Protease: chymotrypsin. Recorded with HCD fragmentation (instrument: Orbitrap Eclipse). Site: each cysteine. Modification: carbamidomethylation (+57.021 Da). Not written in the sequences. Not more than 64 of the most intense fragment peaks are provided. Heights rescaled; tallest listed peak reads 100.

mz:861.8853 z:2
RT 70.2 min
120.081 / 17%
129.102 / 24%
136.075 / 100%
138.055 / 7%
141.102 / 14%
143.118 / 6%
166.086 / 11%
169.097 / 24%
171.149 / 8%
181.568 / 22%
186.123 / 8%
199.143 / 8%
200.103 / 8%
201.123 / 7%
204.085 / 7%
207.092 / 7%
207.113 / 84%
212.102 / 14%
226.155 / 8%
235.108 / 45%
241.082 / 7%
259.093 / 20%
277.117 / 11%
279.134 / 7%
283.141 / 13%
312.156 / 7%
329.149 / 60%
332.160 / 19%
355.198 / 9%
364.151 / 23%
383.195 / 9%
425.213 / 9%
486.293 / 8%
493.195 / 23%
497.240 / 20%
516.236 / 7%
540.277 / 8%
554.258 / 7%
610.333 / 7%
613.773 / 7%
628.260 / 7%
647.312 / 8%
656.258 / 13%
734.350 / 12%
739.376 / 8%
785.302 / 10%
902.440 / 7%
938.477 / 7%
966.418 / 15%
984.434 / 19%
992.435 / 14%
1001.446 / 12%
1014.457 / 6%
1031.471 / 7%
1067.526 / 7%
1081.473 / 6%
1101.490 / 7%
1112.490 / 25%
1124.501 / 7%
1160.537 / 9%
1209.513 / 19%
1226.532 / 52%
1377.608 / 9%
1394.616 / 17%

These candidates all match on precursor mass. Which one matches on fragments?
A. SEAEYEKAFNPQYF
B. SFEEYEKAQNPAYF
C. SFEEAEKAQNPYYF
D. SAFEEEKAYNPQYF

The answer is B. Matched b and y fragment ions: 4 for A, 15 for B, 6 for C and 4 for D.

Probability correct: 0.99
Fragment matches: imm. F (120.081) | imm. Y (136.075) | internal PA-CO (141.102) | y1 (166.086) | internal PA (169.097) | internal AQ (200.103) | a2 (207.113) | internal NP (212.102) | b2 (235.108) | internal EE-H2O (241.082) | internal EE (259.093) | internal FE (277.117) | internal NPA (283.141) | y2 (329.149) | internal PAY (332.160) | b3 (364.151) | b4 (493.195) | y4 (497.240) | b10^2 (613.773) | a5 (628.260) | b5 (656.258) | b6 (785.302) | y8 (938.477) | b8-H2O (966.418) | b8 (984.434) | y9 (1067.526) | b9 (1112.490) | b10-NH3 (1209.513) | b10 (1226.532) | b12-NH3 (1377.608) | b12 (1394.616)